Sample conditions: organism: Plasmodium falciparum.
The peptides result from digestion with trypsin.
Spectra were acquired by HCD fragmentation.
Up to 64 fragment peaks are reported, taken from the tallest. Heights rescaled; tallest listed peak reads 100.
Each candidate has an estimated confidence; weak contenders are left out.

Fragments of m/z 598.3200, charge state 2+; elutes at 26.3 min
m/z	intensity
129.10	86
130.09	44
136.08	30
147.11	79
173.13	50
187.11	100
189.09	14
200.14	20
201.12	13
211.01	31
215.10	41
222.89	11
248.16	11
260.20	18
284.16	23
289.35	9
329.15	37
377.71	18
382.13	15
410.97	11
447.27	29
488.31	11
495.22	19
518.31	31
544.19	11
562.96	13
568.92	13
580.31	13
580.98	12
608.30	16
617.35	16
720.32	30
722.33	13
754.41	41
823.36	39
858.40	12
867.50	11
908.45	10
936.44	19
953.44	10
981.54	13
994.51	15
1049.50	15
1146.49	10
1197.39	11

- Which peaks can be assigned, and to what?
  y1 +K 147.11
y2 +I 260.20
y4 +DI 488.31
y5 +E 617.35
y6 +H 754.41
y6(2+) 377.71
y7 +I 867.50
y8 +N 981.54
b2 +DV 215.10
b3 +N 329.15
b7 823.36
b8 +I 936.44
y1-H2O 129.10
y1-NH3 130.09
a2 187.11
a8 908.45
int. HED 382.13
int. IHED 495.22

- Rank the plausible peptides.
  DVNIHEDIIK
Posterior probability: 99%

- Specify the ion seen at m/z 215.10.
  What appears at m/z 215.10 is b2, namely the first 2 residues (DV), charge 1+.

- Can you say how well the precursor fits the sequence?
  The calculated m/z comes out at 598.3195, for an error of +0.8 ppm.